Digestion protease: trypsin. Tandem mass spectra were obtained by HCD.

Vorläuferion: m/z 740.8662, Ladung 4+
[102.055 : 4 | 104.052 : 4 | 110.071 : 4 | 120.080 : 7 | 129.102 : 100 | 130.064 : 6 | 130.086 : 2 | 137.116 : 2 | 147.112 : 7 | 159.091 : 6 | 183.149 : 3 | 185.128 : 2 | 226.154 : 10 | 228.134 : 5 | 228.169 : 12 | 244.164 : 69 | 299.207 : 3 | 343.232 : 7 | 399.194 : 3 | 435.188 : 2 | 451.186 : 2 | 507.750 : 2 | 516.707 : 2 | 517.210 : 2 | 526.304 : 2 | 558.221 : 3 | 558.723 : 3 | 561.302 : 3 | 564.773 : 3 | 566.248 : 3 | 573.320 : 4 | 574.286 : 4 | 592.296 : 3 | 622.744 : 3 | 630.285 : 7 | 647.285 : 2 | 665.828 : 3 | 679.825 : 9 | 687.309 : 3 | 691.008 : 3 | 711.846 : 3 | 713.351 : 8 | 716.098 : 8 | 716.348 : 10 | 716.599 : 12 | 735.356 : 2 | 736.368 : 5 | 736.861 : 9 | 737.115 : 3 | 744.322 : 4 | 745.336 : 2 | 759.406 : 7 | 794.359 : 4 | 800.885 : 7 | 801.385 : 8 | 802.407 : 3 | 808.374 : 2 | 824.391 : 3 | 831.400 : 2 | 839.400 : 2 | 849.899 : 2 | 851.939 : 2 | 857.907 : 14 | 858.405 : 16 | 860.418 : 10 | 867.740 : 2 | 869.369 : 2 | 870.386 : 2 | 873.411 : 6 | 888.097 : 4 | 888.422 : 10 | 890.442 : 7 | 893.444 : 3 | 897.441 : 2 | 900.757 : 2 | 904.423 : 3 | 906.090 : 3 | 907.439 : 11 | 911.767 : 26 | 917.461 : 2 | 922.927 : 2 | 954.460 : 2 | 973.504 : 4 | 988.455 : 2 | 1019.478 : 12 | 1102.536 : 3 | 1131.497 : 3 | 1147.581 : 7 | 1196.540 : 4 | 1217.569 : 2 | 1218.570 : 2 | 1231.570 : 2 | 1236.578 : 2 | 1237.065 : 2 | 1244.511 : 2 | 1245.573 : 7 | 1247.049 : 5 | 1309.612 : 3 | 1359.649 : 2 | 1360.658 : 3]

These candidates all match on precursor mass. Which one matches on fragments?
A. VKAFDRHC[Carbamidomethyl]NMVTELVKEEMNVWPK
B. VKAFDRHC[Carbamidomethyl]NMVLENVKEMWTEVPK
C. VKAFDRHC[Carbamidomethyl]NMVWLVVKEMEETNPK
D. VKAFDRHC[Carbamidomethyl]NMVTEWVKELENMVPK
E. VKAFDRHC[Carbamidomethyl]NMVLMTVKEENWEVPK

B: VKAFDRHC[Carbamidomethyl]NMVLENVKEMWTEVPK.

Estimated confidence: 99%
Matched peaks:
m/z 102.055: imm(E)
m/z 104.052: imm(M)
m/z 110.071: imm(H)
m/z 120.080: imm(F)
m/z 129.102: y1-H2O
m/z 130.086: y1-NH3
m/z 147.112: y1
m/z 159.091: imm(W)
m/z 226.154: y2-H2O
m/z 228.169: b2
m/z 244.164: y2
m/z 299.207: b3
m/z 343.232: y3
m/z 507.750: b8++
m/z 561.302: b5
m/z 564.773: b9++
m/z 573.320: y5
m/z 574.286: y9++
m/z 630.285: b10++
m/z 679.825: b11++
m/z 691.008: b17+++
m/z 716.098: y23++++
m/z 716.348: y23++++ isotope
m/z 716.599: y23++++ 2nd isotope
m/z 736.368: b12++
m/z 736.861: y12-NH3++
m/z 759.406: y6
m/z 800.885: b13++
m/z 801.385: b13++ isotope
m/z 857.907: b14++
m/z 858.405: b14++ isotope
m/z 873.411: b21+++
m/z 888.097: y21+++
m/z 890.442: y7
m/z 907.439: b15++
m/z 911.767: y22+++
m/z 954.460: y23+++
m/z 1019.478: y8
m/z 1147.581: y9
m/z 1236.578: b20-NH3++
m/z 1309.612: b21++